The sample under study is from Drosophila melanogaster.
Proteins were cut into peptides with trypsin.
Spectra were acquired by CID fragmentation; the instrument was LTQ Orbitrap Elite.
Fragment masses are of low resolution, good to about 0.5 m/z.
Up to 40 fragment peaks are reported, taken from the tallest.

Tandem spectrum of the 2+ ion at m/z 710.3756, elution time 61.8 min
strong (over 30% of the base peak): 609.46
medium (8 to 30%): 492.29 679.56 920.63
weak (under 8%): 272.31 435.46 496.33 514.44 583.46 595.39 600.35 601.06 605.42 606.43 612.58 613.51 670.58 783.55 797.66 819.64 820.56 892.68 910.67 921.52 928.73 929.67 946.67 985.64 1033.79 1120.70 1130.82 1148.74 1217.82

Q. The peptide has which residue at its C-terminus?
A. The residue is arginine (R).

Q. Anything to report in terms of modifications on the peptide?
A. No modifications to list.

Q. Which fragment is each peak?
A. 435.46 (y3+ +YPR), 492.29 (y4+ +G), 605.42 (y5+ +L), 819.64 (y7+ +DV), 920.63 (y8+ +T), 1033.79 (y9+ +I), 609.46 (y11++ +PS), 928.73 (b9+), 985.64 (b10+ +G), 1148.74 (b11+ +Y), 606.43 (y5+ 13C), 820.56 (y7+ 13C), 921.52 (y8+ 13C), 929.67 (b9+ 13C)

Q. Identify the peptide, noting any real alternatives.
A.
1) TTPSITDVLGYPR (99%)

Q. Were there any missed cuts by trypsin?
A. No site was missed.

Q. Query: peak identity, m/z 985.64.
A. m/z 985.64 = b10+; the first 10 residues (TTPSITDVLG), charge 1+.

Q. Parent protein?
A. Period circadian protein (per, P07663), residues 254 to 266.